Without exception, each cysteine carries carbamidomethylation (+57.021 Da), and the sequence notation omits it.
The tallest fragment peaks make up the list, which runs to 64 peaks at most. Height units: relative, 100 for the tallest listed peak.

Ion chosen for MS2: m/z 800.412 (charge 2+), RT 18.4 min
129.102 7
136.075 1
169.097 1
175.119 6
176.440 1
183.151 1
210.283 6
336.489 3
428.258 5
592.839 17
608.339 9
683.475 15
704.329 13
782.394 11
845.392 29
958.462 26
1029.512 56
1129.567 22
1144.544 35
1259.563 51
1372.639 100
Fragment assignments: 175.119 y1, 428.258 y4, 845.392 y7, 958.462 y8, 1029.512 y9, 1144.544 y10, 1259.563 y11, 1372.639 y12
Putative peptide: KVLDDALEQCPGVR
Match confidence: very high
Modifications: only the fixed ones
Formula: C67H114N20O23S
Theoretical neutral mass: 1598.8086 Da
Share of listed intensity explained: 74%
Protein: Suppressor of forked domain-containing protein (CHLRE_16g670300v5, A0A2K3CUA0)
Protein positions: 594-607
Species: Chlamydomonas reinhardtii
Precursor neutral mass: 1598.809 Da
Residues the ladder does not order: K1-V2, E8-C10, P11-V13

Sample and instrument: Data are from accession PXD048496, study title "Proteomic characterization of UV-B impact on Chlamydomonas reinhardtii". The sample under study is from Chlamydomonas reinhardtii. Sample conditions: material: cells, membrane-enriched pellet; treatment: UV-B; time: 16 h; medium: High Salt Medium. enzyme=trypsin. Acquired on Q Exactive HF.